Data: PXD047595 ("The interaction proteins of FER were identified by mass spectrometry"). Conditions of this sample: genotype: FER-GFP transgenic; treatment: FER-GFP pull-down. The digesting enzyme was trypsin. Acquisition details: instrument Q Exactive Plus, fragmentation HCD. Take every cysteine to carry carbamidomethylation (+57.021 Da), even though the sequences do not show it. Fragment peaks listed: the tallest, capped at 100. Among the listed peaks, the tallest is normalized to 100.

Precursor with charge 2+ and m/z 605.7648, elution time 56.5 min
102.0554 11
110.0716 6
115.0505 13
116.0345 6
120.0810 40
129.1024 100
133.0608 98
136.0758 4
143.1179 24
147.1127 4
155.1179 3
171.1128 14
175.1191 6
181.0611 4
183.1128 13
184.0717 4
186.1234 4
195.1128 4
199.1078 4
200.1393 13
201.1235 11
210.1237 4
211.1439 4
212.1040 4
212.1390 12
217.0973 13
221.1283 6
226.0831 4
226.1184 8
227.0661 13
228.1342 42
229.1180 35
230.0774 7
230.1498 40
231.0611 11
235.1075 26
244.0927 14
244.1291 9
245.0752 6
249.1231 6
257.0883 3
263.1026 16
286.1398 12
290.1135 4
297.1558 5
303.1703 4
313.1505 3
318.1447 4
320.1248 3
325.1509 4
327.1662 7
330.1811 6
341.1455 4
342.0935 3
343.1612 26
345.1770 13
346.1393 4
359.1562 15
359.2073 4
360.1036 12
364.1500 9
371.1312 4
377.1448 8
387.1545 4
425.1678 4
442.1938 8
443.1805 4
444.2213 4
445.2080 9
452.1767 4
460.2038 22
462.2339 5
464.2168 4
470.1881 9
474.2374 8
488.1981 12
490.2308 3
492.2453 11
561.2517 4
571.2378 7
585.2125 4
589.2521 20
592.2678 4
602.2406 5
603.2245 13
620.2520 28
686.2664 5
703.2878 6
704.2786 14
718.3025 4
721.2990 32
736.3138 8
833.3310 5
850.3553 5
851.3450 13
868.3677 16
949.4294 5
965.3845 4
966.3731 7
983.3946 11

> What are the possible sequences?
GGLDFTKDDEN [0.99]

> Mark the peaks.
102.0554	E immonium
115.0505	b2
116.0345	y1-17
120.0810	F immonium
133.0608	y1
200.1393	a3
210.1237	b3-18
228.1342	b3
244.0927	y2-18
245.0752	y2-17
286.1398	int GLD
325.1509	b4-18
327.1662	int TKD-18
343.1612	b4
345.1770	int TKD
346.1393	int DFT-18
359.1562	int KDD
360.1036	y3-17
364.1500	int DFT
460.2038	int TKDD
462.2339	a5
488.1981	int KDDE
490.2308	b5
492.2453	int DFTK
602.2406	y5-18
603.2245	y5-17
620.2520	y5
703.2878	y6-18
704.2786	y6-17
721.2990	y6
850.3553	y7-18
851.3450	y7-17
868.3677	y7
949.4294	b9
965.3845	y8-18
966.3731	y8-17
983.3946	y8

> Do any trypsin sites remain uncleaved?
Yes, 1: after K7.

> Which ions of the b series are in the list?
b2, b3, b4, b5 and b9.

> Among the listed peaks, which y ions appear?
y1, y5, y6, y7 and y8.

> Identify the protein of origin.
Ribulose bisphosphate carboxylase large chain (rbcL, O03042), residues 195 to 205.